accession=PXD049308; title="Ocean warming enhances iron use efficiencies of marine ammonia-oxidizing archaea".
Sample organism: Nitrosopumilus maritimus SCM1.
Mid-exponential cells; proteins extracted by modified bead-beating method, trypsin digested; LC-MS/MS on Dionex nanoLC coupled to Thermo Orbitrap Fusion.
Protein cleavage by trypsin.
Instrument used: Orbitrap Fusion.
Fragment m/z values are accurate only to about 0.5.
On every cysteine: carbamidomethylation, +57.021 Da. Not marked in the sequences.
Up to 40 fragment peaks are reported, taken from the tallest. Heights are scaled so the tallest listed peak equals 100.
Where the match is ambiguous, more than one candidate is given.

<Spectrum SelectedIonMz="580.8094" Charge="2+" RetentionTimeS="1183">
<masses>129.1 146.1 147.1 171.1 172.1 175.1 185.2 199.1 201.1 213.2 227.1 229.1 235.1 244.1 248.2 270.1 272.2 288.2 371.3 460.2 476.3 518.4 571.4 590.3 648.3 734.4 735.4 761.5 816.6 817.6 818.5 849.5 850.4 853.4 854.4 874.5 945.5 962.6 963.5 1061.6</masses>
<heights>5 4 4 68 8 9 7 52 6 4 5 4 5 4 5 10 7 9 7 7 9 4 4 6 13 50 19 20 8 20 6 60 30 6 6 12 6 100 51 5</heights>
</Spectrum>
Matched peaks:
129.1,y1-18
147.1,y1
171.1,a2
199.1,b2
476.3,y4
734.4,y6
735.4,y6 isotope
945.5,y8-17
962.6,y8
963.5,y8 isotope
1061.6,y9
Putative peptide: VVDIEEEISK (98%)
Theoretical neutral mass: 1159.5972 Da
Precursor error: +6.0 ppm
Share of listed intensity explained: 55%
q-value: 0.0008
Protein: Transcriptional regulator, AsnC family (Nmar_0738, A9A4E5)
Location: 78-87
Measured neutral mass: 1159.604 Da